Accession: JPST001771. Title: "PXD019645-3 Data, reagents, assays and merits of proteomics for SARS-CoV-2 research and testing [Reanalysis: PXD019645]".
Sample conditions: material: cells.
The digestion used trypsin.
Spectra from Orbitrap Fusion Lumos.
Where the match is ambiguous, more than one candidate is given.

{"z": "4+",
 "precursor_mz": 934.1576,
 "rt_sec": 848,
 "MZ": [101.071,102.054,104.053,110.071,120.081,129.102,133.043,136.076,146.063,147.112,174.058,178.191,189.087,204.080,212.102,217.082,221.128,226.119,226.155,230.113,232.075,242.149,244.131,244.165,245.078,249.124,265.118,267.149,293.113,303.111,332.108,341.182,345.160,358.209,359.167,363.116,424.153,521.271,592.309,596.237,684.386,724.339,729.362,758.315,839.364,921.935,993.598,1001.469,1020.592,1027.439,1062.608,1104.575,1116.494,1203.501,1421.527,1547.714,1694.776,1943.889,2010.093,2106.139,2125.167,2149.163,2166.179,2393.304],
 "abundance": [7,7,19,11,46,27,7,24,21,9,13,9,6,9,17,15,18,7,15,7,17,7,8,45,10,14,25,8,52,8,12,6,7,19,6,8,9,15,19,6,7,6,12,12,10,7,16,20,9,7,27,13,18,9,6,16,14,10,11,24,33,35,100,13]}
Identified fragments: 147.11 -> y(1), 244.17 -> y(2), 358.21 -> y(3), 521.27 -> y(4), 592.31 -> y(5), 729.36 -> y(6), 1001.47 -> y(9), 1116.49 -> y(10), 1547.71 -> y(14), 1694.78 -> y(15), 174.06 -> b(1), 1421.53 -> b(12), 129.10 -> y(1)-H2O, 226.16 -> y(2)-H2O, 341.18 -> y(3)-NH3, 839.36 -> y(15)-NH3++, 146.06 -> a(1), 332.11 -> int TDD, 101.07 -> immonium Q, 102.05 -> immonium E, 104.05 -> immonium M, 110.07 -> immonium H, 120.08 -> immonium F, 136.08 -> immonium Y
Call: (ac)-MTDDNSDDKIEDELQTFFTSDKDGNTHAYNPK [0.90]
Mods: acetylation on the N-terminus; Chemical formula: C157H233N41O63S; Bond coverage: 12 of 31; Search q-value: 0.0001; Observed mass: 3732.601 Da; Order not fixed by the main ion series: T2-D12, E13-F17, T19-K22, G24-T26